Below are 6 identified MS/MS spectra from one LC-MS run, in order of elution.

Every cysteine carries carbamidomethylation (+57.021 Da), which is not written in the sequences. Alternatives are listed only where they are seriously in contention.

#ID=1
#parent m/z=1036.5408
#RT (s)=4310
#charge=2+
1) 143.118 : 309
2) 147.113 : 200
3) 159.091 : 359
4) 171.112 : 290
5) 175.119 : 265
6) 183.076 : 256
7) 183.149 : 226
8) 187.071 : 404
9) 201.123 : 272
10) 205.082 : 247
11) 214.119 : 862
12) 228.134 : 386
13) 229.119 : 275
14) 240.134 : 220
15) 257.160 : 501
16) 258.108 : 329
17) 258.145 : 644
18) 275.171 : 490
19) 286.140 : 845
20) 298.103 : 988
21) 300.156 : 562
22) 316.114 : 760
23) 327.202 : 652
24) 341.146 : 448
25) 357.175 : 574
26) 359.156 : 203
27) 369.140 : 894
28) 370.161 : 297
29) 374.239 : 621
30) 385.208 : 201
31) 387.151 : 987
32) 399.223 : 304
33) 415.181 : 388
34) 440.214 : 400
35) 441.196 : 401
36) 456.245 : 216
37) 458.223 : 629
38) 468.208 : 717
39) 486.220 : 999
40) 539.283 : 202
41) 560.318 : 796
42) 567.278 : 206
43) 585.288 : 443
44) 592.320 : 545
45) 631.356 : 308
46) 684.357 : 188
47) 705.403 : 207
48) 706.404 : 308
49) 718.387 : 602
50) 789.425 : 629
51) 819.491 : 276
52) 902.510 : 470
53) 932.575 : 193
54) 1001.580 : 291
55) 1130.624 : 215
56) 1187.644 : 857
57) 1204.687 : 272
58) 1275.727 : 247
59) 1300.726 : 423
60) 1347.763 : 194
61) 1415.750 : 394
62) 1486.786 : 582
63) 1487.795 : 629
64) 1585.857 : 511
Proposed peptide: EADAVVADLGEVLASAWVQK via the M+1 peak - high
Modifications: none; Source protein: Topoisomerase II (VSAL_I1386, B6EKI5); Location: 67-86; Observed mass: 2071.067 Da (M+1 peak)
Matched peaks: int(AV-CO) = 143.118, y1 = 147.113, imm(W) = 159.091, int(AV) = 171.112, b2-H2O = 183.076, int(AD) = 187.071, int(DL-CO) = 201.123, int(VQ) = 228.134, int(DL) = 229.119, y2-H2O = 257.160, int(ADA) = 258.108, y2-NH3 = 258.145, y2 = 275.171, int(DAV) = 286.140, b3-H2O = 298.103, int(ADL) = 300.156, b3 = 316.114, int(ADAV) = 357.175, a4 = 359.156, b4-H2O = 369.140, y3 = 374.239, int(DAVV) = 385.208, b4 = 387.151, int(VADL) = 399.223, int(DLGE) = 415.181, a5 = 458.223, b5-H2O = 468.208, b5 = 486.220, y4 = 560.318, b6-H2O = 567.278, b6 = 585.288, y5 = 631.356, y6 = 718.387, y7 = 789.425, y8 = 902.510, y9 = 1001.580, y10 = 1130.624, y11 = 1187.644, y12 = 1300.726, y13 = 1415.750, y14 = 1486.786, y14 13C = 1487.795, y15 = 1585.857

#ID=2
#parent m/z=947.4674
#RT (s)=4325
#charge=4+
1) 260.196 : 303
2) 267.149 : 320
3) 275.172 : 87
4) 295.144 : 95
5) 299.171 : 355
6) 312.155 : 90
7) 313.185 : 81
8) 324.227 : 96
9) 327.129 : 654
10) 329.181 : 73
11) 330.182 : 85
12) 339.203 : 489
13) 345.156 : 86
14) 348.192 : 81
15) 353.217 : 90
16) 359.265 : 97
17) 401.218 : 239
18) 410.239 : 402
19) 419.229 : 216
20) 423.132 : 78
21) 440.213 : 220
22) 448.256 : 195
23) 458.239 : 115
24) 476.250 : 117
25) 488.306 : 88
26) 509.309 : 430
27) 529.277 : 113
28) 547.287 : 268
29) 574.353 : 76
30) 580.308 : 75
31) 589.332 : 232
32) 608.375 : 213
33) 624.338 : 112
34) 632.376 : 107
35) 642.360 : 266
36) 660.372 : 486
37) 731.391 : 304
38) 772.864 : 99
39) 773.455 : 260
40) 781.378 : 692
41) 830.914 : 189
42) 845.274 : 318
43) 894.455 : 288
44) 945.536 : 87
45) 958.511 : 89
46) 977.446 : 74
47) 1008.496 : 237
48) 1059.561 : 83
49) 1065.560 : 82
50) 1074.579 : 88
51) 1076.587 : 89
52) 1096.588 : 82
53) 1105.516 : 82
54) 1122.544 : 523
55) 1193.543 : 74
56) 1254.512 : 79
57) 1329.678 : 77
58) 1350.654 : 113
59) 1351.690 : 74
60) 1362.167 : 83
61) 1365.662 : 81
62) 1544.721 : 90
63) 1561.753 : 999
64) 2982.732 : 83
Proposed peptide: AGISFLAIYDGSCFDPIQAVVPNDLNNYNEEVLK via the M+1 peak - fairly high
Modifications: only the fixed ones; Source protein: Asparagine--tRNA ligase (asnS, B6EKD0); Location: 34-67; Observed mass: 3785.840 Da (M+1 peak)
Matched peaks: y2 = 260.196, int(QAV) = 299.171, int(IQA) = 313.185, int(PND) = 327.129, b4 = 329.181, int(ISF-H2O) = 330.182, int(PIQ) = 339.203, int(ISF) = 348.192, y3 = 359.265, int(PIQA) = 410.239, int(SFLA) = 419.229, int(CFD) = 423.132, int(PNDL) = 440.213, a5 = 448.256, b5-H2O = 458.239, b5 = 476.250, y4 = 488.306, int(PIQAV) = 509.309, b6 = 589.332, int(PIQAVV) = 608.375, a7 = 632.376, b7-H2O = 642.360, b7 = 660.372, y6 = 731.391, y13-NH3²⁺ = 772.864, b8 = 773.455, y13²⁺ = 781.378, y14²⁺ = 830.914, y7 = 894.455, y8 = 1008.496, y9-NH3 = 1105.516, y9 = 1122.544, y11 = 1350.654, y13-NH3 = 1544.721, y13 = 1561.753

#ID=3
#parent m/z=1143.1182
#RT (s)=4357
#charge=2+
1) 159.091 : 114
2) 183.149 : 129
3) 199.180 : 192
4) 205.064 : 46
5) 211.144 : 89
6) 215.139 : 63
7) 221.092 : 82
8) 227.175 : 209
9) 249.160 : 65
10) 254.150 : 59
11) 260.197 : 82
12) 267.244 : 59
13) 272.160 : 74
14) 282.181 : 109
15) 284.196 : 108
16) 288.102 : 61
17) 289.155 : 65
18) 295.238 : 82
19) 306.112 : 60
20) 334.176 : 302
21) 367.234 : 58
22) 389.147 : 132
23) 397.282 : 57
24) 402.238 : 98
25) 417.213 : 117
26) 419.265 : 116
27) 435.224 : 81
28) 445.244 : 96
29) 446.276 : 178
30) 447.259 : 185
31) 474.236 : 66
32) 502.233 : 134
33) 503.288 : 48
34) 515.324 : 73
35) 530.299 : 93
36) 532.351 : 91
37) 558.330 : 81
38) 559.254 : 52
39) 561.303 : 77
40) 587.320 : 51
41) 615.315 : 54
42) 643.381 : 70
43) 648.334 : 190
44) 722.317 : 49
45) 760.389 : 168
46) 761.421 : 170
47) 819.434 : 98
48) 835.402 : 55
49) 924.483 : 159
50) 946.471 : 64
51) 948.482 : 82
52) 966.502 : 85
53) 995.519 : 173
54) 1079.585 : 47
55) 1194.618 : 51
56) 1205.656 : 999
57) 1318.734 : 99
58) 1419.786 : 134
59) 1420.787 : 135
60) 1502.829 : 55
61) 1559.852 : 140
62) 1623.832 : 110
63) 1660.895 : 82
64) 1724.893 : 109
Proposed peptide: LLYGLTGM[Oxidation]TIPIAYLSDWLK via the M+1 peak - high
Modifications: oxidation on M8; Source protein: Outer-membrane lipoprotein LolB (lolB, B6EHH3); Location: 116-135; Observed mass: 2284.222 Da (M+1 peak)
Matched peaks: imm(W) = 159.091, int(IP-CO) = 183.149, a2 = 199.180, int(GM[Oxidation]) = 205.064, int(IP) = 211.144, int(LT) = 215.139, int(YG) = 221.092, b2 = 227.175, int(GLT-H2O) = 254.150, y2 = 260.197, int(GLT) = 272.160, int(PIA) = 282.181, int(TGM[Oxidation]-H2O) = 288.102, int(TGM[Oxidation]) = 306.112, int(LYG) = 334.176, int(SDW) = 389.147, a4 = 419.265, int(YGLT) = 435.224, int(PIAY) = 445.244, y3 = 446.276, b4 = 447.259, int(LSDW) = 502.233, int(PIAYL) = 558.330, y4 = 561.303, b6-H2O = 643.381, y5 = 648.334, y6 = 761.421, y7 = 924.483, b9-H2O = 948.482, b9 = 966.502, y8 = 995.519, b10 = 1079.585, y10 = 1205.656, y11 = 1318.734, y12 = 1419.786, y12 13C = 1420.787, y13-CH4SO = 1502.829, y14-CH4SO = 1559.852, y14 = 1623.832, y15-CH4SO = 1660.895, y15 = 1724.893

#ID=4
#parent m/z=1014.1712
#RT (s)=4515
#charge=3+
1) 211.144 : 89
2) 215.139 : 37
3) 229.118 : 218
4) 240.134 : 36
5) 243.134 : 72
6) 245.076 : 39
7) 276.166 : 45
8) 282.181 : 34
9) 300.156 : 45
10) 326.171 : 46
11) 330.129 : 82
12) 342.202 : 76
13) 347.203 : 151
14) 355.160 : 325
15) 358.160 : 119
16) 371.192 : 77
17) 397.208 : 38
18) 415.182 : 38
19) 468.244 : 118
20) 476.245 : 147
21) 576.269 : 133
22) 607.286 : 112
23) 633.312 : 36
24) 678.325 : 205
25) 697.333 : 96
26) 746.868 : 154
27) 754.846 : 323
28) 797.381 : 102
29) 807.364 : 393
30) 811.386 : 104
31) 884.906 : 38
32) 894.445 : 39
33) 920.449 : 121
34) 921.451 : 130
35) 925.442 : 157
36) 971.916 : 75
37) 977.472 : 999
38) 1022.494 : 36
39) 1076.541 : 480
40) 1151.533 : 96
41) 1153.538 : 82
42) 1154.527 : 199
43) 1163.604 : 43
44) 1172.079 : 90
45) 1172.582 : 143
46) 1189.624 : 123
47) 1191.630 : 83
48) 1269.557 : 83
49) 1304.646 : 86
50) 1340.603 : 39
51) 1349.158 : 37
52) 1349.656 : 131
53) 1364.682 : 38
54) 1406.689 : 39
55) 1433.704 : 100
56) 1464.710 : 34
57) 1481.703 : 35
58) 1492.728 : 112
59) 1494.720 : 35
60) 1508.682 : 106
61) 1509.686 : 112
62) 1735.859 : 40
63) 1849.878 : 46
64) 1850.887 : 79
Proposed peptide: IDLPAADPDRVAEEIEDIVGIEAMEATR via the M+2 peak - high
Modifications: none; Source protein: Elongation factor 4 (lepA, B6EKN1); Location: 133-160; Observed mass: 3039.492 Da (M+2 peak)
Matched peaks: int(LP) = 211.144, int(EI-CO) = 215.139, b2 = 229.118, int(PAA) = 240.134, int(EI) = 243.134, int(ED) = 245.076, y2 = 276.166, int(LPA) = 282.181, int(VAE) = 300.156, int(DLP) = 326.171, int(AEE) = 330.129, b3 = 342.202, y3 = 347.203, int(PAAD) = 355.160, int(IED) = 358.160, int(GIEA) = 371.192, int(DLPA) = 397.208, y4 = 476.245, y5 = 607.286, y6 = 678.325, b14²⁺ = 746.868, y7 = 807.364, y8 = 920.449, y8 13C = 921.451, b17²⁺ = 925.442, y9 = 977.472, y10 = 1076.541, b11 = 1163.604, y21²⁺ = 1172.079, y21²⁺ 13C = 1172.582, y11 = 1189.624, y12 = 1304.646, y25²⁺ = 1349.158, y25²⁺ 13C = 1349.656, y13 = 1433.704, b14 = 1492.728, b17 = 1849.878, b17 13C = 1850.887

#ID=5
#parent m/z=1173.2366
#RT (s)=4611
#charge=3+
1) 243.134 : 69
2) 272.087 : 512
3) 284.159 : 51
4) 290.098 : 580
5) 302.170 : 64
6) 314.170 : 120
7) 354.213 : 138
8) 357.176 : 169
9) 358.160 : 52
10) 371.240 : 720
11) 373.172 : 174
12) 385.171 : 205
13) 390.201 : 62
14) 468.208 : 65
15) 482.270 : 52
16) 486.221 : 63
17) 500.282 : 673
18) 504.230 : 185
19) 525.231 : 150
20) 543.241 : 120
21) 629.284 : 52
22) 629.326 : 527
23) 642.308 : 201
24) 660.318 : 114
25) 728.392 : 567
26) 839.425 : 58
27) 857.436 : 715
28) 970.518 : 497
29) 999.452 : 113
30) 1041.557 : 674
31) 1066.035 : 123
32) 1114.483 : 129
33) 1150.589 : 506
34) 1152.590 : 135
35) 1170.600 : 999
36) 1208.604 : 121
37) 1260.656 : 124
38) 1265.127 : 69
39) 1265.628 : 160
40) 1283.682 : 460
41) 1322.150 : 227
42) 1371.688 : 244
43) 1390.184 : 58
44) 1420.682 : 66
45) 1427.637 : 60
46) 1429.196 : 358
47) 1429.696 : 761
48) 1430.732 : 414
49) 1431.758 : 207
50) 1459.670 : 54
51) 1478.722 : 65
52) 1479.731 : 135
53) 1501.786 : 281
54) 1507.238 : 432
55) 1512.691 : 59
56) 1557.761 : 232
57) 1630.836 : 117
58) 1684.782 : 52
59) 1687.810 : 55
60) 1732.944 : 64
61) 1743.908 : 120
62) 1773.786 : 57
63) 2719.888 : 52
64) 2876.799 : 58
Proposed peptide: SDSLTGVDVNNDGIRDDIEAFIEALEVEEPVR via the M+1 peak - high
Modifications: none; Source protein: Lipoprotein (VSAL_I0132, B6EP90); Location: 68-99; Observed mass: 3516.688 Da (M+1 peak)
Matched peaks: int(IE) = 243.134, b3-H2O = 272.087, int(SLT-H2O) = 284.159, b3 = 290.098, int(SLT) = 302.170, int(VDV) = 314.170, y3-NH3 = 354.213, int(DIE) = 358.160, y3 = 371.240, int(TGVD) = 373.172, b4-H2O = 385.171, int(FIE) = 390.201, y4-H2O = 482.270, b5-H2O = 486.221, y4 = 500.282, b5 = 504.230, b6-H2O = 543.241, y5 = 629.326, b7-H2O = 642.308, b7 = 660.318, y6 = 728.392, y7-H2O = 839.425, y7 = 857.436, y8 = 970.518, b19-H2O²⁺ = 999.452, y9 = 1041.557, y20²⁺ = 1150.589, y10-H2O = 1152.590, y10 = 1170.600, y22²⁺ = 1265.127, y22²⁺ 13C = 1265.628, y11 = 1283.682, y23²⁺ = 1322.150, y24²⁺ = 1371.688, y25-NH3²⁺ = 1420.682, y25²⁺ = 1429.196, y25²⁺ 13C = 1429.696, y26²⁺ = 1478.722, y13 = 1501.786, y27²⁺ = 1507.238, y28²⁺ = 1557.761, y14 = 1630.836, y15 = 1743.908, b17 = 1773.786

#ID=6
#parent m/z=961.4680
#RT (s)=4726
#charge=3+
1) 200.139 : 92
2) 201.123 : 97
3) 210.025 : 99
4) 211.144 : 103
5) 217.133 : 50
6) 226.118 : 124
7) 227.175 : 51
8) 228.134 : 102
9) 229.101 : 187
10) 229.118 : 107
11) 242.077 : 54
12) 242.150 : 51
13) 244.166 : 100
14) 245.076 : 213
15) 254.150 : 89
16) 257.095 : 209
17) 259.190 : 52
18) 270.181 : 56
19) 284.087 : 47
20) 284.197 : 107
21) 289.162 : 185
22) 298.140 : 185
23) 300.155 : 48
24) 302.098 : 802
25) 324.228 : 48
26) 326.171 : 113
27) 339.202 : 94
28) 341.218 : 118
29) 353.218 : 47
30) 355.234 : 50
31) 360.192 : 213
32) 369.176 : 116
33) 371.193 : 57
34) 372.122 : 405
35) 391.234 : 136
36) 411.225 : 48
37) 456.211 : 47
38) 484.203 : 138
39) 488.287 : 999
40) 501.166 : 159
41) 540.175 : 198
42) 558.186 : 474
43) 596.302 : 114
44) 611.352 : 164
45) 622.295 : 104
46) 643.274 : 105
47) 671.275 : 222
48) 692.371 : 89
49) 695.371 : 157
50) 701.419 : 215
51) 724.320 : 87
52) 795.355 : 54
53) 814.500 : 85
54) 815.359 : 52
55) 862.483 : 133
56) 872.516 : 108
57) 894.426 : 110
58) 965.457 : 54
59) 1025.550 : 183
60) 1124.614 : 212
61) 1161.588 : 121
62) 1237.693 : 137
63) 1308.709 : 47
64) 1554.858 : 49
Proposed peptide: CLDEGIIASPAEADMALVYGLGFPPFK via the M+1 peak - fairly high
Modifications: only the fixed ones; Source protein: Fatty acid oxidation complex subunit alpha (fadB, B6EGU2); Location: 642-668; Observed mass: 2881.382 Da (M+1 peak)
Matched peaks: int(GLG) = 228.134, int(DEG-H2O) = 284.087, int(GII) = 284.197, int(PAE) = 298.140, int(EGI) = 300.155, int(DEG) = 302.098, int(GIIA) = 355.234, int(PAEA) = 369.176, y3 = 391.234, int(PAEAD) = 484.203, y4 = 488.287, y6 = 692.371, y8 = 862.483, y9 = 1025.550, y10 = 1124.614, y11 = 1237.693

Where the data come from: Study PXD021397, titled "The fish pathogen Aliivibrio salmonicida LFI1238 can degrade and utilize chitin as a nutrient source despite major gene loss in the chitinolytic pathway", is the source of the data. Organism: Aliivibrio salmonicida LFI1238. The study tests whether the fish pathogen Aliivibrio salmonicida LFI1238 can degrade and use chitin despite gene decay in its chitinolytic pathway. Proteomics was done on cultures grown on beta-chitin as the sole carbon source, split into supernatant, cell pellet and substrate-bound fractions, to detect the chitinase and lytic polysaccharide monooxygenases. Cultures in minimal medium with 1% beta-chitin harvested at mid-exponential phase; supernatant, pellet and chitin-bound fractions; BugBuster lysis, TCA precipitation, short SDS-gel cleanup, in-gel trypsin digestion, C18 ZipTip; label-free LC-MS/MS on Q Exactive. Sample conditions: strain: LFI1238; medium: minimal medium with 1% beta-chitin as sole carbon source; time: mid-exponential phase. Protease: trypsin. Fragmentation: HCD; instrument: Q Exactive.